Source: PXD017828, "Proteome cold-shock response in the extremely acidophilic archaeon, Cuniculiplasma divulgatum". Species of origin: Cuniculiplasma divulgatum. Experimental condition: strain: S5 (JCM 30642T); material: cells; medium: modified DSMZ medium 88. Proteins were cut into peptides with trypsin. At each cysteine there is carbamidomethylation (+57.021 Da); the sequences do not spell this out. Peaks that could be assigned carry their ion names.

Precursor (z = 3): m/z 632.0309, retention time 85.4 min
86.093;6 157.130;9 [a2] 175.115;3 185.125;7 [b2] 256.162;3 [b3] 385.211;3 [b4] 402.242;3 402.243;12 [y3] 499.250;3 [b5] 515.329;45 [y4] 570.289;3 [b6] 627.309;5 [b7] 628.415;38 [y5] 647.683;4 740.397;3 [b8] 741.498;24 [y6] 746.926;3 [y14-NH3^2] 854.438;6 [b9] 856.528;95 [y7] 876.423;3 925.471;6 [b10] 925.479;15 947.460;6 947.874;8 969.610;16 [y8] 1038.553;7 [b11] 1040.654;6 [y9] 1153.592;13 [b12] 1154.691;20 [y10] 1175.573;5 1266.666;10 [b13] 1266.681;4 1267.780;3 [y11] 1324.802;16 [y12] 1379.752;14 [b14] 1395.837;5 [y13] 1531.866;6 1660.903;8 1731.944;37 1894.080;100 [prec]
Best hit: ALAENAGINAIDILINLR (99%)
Modifications: none | Formula: C83H144N24O26 | Backbone bonds with an ion: 14 of 17 | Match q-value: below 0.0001 | Measured neutral mass: 1893.071 Da